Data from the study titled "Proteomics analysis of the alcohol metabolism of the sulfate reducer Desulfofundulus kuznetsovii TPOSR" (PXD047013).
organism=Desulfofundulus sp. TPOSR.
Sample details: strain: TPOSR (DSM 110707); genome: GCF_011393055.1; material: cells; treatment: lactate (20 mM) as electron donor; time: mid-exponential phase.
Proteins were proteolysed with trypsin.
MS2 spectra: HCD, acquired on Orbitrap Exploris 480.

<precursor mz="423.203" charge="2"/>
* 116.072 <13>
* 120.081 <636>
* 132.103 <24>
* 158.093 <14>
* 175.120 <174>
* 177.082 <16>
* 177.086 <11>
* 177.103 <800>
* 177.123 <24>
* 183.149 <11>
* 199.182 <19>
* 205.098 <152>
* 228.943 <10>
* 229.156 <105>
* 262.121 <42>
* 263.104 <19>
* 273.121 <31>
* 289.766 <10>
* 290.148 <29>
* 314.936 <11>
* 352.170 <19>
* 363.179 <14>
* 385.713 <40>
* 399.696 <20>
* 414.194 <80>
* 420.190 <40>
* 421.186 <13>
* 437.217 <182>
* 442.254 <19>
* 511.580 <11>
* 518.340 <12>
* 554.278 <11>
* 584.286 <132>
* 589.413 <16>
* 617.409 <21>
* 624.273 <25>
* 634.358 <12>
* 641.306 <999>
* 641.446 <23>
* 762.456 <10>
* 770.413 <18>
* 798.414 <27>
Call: GFGFFDR
Estimated confidence: confident, 99%
Other candidates: none
Explained intensity: 87%; Bonds covered: 5 of 6; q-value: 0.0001; Measured neutral mass: 844.391 Da; Stretches of unproven order: G1-F2
Assigned peaks:
  120.081 imm. F
  158.093 y1-NH3
  175.120 y1
  177.103 a2
  205.098 b2
  262.121 b3
  263.104 int. FD
  273.121 y2-NH3
  290.148 y2
  352.170 int. FGF
  414.194 precursor-H2O++
  420.190 y3-NH3
  437.217 y3
  584.286 y4
  624.273 y5-NH3
  641.306 y5